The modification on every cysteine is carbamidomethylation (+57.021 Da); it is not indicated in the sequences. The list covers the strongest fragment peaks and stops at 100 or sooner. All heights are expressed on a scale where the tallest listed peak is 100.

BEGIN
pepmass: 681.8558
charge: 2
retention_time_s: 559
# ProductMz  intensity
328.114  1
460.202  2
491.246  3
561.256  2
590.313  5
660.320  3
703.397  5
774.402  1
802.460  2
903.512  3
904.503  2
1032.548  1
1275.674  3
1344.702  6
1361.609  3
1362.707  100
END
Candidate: SKDETVIVEGSAK
Chance of being right: 0.99
Not ruled out: none in contention
Mods: none
Share of listed intensity explained: 91%
Backbone bonds with an ion: 7 of 12
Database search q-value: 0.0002
From protein: Chaperonin GroEL (groEL, B2UKV8)
Protein positions: 325-337
Measured neutral mass: 1361.697 Da
Peptide ends: one end was not made by the enzyme
Order not fixed by the main ion series: K2-D3, E9-K13
Peak assignments: 460.202 -> b4, 491.246 -> y5, 561.256 -> b5, 590.313 -> y6, 660.320 -> b6, 703.397 -> y7, 802.460 -> y8, 903.512 -> y9, 1032.548 -> y10, 1275.674 -> y12, 1362.707 -> precursor

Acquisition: Source species: Akkermansia muciniphila ATCC BAA-835. Sample details: strain: ATCC BAA-835; treatment: monoculture; medium: BHI base medium; material: cell pellet; time: 24 h. Cleaved with trypsin. MS used: timsTOF Pro.